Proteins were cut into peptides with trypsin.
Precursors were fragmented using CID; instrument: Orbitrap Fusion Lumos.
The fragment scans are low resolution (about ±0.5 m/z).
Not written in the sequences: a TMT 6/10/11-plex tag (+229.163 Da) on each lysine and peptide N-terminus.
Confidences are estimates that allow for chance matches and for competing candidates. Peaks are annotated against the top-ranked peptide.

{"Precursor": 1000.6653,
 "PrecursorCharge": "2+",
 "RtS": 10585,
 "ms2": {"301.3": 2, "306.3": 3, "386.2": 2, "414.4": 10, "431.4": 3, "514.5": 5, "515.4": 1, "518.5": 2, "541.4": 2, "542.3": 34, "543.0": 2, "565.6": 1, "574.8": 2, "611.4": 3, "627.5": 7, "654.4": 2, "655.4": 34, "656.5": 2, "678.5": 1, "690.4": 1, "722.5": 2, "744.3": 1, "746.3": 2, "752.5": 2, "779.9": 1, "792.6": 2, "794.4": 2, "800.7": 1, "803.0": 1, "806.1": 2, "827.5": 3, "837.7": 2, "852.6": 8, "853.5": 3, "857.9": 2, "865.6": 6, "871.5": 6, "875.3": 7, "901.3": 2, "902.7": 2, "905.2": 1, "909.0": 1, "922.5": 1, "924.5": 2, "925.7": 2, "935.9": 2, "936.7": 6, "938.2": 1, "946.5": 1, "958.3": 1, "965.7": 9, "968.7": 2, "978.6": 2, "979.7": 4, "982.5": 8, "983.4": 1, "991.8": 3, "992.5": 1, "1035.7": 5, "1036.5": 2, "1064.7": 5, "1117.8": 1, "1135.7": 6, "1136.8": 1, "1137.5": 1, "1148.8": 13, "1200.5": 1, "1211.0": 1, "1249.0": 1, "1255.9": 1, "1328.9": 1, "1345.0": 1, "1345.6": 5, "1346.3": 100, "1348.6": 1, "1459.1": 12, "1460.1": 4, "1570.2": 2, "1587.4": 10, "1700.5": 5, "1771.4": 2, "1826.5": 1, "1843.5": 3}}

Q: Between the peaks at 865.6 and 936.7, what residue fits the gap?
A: Between the peaks lies a gap of 71.1, matching alanine (A), for which the residue mass is 71.0.

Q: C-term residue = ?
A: Arginine, R.

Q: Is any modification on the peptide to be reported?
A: No reportable modification.

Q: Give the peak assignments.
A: y(8) at 852.6, y(9) at 965.7, y(10) at 1064.7, y(11) at 1135.7, y(13) at 1346.3, y(14) at 1459.1, y(15) at 1587.4, b(1) at 301.3, b(2) at 414.4, b(3) at 542.3, b(4) at 655.4, b(6) at 865.6, b(7) at 936.7, b(8) at 1035.7, b(9) at 1148.8, a(4) at 627.5, parent-H2O^2+ at 991.8, y(8) M+1 at 853.5, y(11) M+1 at 1136.8, y(14) M+1 at 1460.1

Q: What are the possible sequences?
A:
1) ALQLPIAVLPVAALLLR (0.99)

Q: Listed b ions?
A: b1, b2, b3, b4, b6, b7, b8 and b9.

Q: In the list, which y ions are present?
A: y8, y9, y10, y11, y13, y14 and y15.